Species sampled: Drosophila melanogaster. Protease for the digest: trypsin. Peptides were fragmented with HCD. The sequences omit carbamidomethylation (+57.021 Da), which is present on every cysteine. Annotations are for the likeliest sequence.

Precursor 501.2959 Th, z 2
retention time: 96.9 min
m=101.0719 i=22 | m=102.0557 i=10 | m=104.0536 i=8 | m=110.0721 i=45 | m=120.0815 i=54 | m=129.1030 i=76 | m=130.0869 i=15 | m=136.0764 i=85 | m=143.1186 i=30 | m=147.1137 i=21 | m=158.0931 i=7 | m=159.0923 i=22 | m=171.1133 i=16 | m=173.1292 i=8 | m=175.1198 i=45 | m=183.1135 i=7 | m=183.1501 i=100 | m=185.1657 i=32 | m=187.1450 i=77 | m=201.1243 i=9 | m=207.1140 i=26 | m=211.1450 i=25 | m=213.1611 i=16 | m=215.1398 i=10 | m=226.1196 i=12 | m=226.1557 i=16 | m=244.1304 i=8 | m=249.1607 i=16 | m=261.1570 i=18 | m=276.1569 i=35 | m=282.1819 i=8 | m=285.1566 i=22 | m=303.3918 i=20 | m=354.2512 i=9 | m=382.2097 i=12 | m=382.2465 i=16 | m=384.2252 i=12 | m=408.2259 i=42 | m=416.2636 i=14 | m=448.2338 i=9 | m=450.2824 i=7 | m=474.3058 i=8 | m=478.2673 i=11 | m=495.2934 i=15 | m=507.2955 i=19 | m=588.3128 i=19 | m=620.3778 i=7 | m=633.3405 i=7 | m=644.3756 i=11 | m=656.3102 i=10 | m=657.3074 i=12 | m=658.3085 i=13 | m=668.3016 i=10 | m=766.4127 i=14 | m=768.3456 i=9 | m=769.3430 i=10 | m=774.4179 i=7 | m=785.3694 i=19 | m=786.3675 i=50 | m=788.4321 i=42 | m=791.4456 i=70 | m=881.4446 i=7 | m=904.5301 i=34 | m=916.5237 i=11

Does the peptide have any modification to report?
Modifications to report: none.

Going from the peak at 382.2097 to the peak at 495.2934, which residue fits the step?
Spacing 113.0837 -> leucine or isoleucine (L/I), residue mass 113.0841.

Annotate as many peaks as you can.
147.1137  y1+ +K
261.1570  y2+ +N
408.2259  y3+ +F
507.2955  y4+ +V
620.3778  y5+ +L
791.4456  y7+ +GN
904.5301  y8+ +L
211.1450  b2+ +PL
382.2097  b4+ +GN
495.2934  b5+ +L
129.1030  y1-H2O+
130.0869  y1-NH3+
244.1304  y2-NH3+
774.4179  y7-NH3+
478.2673  b5-NH3+
183.1501  a2+
285.1566  internal-LGN
384.2252  internal-GNLV
120.0815  imm F

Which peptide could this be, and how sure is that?
PLGNLVFNK
Confidence: very strong